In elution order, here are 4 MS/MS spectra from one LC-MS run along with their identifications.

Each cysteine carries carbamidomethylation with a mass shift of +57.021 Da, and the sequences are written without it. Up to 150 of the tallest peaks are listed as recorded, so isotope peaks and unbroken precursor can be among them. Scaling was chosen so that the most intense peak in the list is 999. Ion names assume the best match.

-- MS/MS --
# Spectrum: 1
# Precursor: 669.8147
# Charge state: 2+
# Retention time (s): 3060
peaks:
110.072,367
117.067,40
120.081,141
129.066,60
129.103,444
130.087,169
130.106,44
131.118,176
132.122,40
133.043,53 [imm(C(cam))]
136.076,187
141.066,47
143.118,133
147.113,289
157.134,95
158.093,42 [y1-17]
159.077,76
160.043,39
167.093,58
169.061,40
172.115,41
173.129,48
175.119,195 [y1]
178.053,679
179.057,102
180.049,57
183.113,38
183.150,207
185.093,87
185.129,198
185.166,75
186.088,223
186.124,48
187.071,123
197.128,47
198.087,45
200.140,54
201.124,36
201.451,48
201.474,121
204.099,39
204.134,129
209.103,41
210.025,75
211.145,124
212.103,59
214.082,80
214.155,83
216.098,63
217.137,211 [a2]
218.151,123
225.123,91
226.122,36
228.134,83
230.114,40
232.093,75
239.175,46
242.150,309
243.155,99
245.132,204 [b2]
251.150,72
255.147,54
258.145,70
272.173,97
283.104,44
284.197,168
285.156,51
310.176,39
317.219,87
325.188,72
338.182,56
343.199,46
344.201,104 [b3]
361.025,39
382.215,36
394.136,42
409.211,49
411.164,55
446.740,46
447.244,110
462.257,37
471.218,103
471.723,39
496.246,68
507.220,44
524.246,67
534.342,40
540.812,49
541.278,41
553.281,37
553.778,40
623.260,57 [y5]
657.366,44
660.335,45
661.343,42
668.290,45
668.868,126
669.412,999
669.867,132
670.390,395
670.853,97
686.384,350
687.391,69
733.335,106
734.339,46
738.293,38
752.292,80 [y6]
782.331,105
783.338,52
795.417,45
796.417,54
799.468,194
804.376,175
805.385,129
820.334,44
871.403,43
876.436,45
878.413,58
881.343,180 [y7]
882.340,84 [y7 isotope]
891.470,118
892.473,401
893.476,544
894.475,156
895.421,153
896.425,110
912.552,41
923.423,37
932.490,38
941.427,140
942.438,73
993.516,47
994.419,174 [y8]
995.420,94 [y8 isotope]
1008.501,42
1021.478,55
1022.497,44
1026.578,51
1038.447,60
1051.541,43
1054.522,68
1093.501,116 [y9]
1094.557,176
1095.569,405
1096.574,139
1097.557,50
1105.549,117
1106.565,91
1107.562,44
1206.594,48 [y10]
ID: MLVIEECSNSR as its M+1 isotope
Certainty: highly likely

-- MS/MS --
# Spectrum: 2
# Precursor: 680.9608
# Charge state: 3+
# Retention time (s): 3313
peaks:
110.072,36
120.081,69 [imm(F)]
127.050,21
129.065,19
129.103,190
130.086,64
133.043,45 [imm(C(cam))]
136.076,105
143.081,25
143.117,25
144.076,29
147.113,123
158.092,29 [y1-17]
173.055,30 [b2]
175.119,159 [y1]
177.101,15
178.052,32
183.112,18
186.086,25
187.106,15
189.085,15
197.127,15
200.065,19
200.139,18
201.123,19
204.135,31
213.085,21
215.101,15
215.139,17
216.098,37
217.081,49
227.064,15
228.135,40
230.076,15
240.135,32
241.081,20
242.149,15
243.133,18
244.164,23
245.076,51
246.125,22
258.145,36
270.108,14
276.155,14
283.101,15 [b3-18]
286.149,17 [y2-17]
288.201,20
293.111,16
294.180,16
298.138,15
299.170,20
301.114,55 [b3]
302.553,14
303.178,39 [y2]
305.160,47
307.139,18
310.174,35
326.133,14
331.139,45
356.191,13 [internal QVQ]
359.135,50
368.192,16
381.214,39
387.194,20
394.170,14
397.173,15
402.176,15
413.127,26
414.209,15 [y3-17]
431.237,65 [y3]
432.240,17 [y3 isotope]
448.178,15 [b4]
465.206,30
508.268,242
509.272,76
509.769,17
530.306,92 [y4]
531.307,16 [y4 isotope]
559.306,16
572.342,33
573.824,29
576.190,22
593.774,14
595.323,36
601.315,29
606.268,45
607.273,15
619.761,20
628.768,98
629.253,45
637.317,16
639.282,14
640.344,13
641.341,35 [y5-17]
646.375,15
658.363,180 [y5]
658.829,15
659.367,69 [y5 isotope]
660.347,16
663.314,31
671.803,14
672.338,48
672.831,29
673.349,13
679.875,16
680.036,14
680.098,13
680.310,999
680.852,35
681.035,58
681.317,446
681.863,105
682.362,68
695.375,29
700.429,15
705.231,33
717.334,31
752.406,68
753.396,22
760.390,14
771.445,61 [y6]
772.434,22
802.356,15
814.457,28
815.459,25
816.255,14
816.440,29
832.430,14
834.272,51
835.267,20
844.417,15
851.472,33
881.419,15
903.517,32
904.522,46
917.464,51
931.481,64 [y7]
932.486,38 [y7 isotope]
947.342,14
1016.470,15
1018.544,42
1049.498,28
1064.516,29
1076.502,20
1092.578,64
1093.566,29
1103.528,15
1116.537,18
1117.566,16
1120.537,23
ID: GDQFSCNDGQCIQVQQR as its M+1 isotope
Certainty: almost certain

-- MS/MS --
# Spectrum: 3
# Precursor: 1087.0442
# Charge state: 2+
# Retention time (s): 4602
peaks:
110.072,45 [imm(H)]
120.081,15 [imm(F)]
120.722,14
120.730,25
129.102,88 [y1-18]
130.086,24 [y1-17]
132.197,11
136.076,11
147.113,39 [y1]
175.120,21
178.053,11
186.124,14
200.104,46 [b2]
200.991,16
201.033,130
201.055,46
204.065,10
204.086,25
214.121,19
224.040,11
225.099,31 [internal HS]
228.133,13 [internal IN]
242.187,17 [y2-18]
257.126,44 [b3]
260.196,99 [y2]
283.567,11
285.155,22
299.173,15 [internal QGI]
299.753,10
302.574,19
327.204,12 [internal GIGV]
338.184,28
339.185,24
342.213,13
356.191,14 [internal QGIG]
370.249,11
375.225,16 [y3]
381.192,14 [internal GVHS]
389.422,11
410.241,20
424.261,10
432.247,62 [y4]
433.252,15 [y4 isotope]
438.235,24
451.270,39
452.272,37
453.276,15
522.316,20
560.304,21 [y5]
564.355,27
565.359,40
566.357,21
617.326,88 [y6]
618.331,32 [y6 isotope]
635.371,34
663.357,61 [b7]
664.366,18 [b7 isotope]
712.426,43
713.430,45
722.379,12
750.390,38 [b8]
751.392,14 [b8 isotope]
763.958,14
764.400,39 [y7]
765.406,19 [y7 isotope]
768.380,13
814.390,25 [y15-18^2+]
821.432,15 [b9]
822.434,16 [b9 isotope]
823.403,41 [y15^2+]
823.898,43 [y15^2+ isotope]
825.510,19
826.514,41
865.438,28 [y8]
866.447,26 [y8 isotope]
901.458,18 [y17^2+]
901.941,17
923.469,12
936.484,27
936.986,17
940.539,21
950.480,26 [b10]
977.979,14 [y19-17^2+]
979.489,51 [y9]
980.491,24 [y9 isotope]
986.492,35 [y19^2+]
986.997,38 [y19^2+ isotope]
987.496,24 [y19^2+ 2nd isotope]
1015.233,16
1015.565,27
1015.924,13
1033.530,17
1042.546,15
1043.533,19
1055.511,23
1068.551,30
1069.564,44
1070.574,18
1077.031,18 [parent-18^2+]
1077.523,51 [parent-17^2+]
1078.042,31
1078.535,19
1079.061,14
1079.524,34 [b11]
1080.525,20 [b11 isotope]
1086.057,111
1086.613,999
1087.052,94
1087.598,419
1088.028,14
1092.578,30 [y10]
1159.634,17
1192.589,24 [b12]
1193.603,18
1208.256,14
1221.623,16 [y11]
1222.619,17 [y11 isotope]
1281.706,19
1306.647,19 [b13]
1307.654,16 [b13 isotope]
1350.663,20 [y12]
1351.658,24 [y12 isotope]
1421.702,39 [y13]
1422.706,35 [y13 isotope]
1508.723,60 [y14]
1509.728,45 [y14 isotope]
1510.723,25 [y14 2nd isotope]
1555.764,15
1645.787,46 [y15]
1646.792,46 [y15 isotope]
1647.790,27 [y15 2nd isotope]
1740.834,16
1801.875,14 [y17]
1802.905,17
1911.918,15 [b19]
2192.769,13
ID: AQGIGVHSAEEINTFGQGDLK as its M+2 isotope
Certainty: almost certain

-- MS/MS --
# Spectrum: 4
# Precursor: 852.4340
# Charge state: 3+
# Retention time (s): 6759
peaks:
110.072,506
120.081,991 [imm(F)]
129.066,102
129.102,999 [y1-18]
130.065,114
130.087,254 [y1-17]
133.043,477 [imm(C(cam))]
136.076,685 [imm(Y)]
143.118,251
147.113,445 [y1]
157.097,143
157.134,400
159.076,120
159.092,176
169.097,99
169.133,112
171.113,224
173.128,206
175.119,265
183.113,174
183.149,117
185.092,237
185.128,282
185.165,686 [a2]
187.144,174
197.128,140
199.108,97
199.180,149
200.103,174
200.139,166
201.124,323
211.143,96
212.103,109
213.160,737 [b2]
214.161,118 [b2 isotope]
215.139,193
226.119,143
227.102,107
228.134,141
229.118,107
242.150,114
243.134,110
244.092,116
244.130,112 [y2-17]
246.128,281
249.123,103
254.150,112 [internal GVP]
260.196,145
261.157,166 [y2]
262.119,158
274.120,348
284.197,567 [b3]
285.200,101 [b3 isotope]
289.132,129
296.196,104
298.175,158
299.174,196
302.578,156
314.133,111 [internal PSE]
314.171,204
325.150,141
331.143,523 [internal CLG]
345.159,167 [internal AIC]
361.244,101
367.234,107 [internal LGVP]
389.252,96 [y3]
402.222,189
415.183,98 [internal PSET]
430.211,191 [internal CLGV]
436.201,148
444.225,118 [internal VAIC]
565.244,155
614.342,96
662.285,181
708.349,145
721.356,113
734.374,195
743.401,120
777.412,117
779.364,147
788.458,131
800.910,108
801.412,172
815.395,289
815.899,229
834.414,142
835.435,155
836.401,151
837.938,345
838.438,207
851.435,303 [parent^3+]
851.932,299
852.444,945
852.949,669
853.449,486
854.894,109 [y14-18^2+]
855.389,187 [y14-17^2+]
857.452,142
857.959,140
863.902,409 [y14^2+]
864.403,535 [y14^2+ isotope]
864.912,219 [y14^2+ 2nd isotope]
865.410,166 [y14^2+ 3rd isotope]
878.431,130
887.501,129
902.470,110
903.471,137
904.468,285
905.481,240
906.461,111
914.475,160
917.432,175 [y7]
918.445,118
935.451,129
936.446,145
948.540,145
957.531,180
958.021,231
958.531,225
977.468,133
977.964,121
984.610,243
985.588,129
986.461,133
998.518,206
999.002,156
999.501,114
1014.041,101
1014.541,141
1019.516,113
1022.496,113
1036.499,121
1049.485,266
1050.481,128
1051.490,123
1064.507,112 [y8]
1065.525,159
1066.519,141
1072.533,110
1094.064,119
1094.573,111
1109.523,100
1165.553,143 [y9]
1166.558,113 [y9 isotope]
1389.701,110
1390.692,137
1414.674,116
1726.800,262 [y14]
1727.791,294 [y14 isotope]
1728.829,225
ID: IVAICLGVPSETFTFSYYDKNK as its M+3 isotope
Certainty: highly likely

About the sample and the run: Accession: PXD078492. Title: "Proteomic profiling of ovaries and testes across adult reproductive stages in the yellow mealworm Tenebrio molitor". Sample origin: Tenebrio molitor. Experimental condition: material: ovary; time: 1 days post-eclosion. Protease: trypsin. Precursors were fragmented using HCD; instrument: Q Exactive HF.